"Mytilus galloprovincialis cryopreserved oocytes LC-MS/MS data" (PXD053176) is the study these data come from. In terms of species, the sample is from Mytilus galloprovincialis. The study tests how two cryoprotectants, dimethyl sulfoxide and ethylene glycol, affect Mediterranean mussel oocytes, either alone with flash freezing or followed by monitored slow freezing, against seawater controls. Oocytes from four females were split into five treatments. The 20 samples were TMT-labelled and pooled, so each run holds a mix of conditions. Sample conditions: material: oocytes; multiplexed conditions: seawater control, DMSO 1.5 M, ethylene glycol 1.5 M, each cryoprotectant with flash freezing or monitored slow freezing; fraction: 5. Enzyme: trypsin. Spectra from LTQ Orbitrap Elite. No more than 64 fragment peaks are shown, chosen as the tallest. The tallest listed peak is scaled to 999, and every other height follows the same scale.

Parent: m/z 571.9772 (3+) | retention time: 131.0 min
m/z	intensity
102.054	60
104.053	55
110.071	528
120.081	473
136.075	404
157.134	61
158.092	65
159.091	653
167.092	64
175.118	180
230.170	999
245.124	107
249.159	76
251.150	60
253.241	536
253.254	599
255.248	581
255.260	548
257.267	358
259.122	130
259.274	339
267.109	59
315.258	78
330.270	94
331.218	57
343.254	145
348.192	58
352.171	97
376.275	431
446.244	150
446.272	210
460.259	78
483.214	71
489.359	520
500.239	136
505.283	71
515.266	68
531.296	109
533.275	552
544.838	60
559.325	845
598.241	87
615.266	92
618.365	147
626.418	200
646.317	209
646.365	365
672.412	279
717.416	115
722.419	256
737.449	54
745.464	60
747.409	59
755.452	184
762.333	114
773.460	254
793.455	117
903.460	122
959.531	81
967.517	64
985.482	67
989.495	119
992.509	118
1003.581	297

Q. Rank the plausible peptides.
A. (tmt)-TDSLTSSAYLALSR - 0.99

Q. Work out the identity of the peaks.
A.
Y immonium	136.075
y1-NH3	158.092
y1	175.118
cleaved tag	230.170
y2-NH3	245.124
b1	331.218
int. AYL	348.192
b2	446.244
y4	446.272
a3	505.283
b3-H2O	515.266
b3	533.275
a4	618.365
b4	646.365
y6	722.419
b5	747.409
y7	793.455
b7-H2O	903.460
y9	967.517
b8	992.509
Looks chimeric with: (tmt)-ITDLTWEHLK(tmt), 3+, precursor 572.00. Ions: y1 376.275, y2 489.359, b3 559.325, y3 626.418, b4 672.412, b5 773.460